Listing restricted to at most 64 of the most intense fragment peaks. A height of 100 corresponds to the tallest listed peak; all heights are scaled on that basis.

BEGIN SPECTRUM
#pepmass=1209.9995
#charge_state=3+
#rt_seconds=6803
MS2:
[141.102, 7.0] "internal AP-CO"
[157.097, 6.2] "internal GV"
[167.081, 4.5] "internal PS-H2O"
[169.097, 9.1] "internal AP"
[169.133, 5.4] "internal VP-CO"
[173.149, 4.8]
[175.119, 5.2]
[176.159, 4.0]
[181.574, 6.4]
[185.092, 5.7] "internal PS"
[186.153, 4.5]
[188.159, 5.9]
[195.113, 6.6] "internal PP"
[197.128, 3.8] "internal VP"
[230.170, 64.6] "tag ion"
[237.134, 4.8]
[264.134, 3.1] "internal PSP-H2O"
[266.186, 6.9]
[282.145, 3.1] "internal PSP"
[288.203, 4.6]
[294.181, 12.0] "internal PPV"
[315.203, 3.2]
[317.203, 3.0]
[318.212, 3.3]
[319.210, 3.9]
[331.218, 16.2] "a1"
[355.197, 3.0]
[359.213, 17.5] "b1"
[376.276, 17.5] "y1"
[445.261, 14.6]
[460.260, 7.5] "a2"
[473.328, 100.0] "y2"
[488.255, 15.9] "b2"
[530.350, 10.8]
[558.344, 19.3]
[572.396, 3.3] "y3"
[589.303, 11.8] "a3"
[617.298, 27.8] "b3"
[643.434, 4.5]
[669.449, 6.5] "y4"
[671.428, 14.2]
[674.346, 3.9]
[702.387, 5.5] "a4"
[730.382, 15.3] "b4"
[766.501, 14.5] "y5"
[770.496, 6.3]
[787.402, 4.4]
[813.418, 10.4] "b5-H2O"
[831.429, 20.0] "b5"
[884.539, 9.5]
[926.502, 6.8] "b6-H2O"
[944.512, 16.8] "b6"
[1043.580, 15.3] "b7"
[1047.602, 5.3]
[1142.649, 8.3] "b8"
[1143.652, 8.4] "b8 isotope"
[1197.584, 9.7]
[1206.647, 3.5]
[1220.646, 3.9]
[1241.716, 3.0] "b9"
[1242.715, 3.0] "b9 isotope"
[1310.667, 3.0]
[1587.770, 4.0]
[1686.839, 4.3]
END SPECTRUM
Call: [+229.1629]-EEELTLVVVPRPEGVGTESSTAPAPSPPVPK[+229.1629]
Confidence: strong, 90%
Formula: C156[13C]8H269N37[15N]2O52 | Share of listed intensity explained: 72% | Backbone bonds with an ion: 14 of 30 | From protein: Capping protein inhibiting regulator of actin like (Cracdl, E9Q3M9) | Protein positions: 687-717 | Species: Mus musculus | Neutral mass: 3626.977 Da

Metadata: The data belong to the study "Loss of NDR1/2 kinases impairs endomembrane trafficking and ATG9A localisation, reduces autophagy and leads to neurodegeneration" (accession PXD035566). The sample was obtained from Mus musculus. Sample conditions: strain: C57BL/6J background; material: hippocampus; time: postnatal day 20; extract: total proteome (phospho-enrichment flow-through), high-pH reversed-phase fraction; tmt mix: 5 control and 5 Ndr1/2 double knockout hippocampi; fraction: high-pH fraction 4. The protease used was trypsin. Acquired on Orbitrap Eclipse with HCD.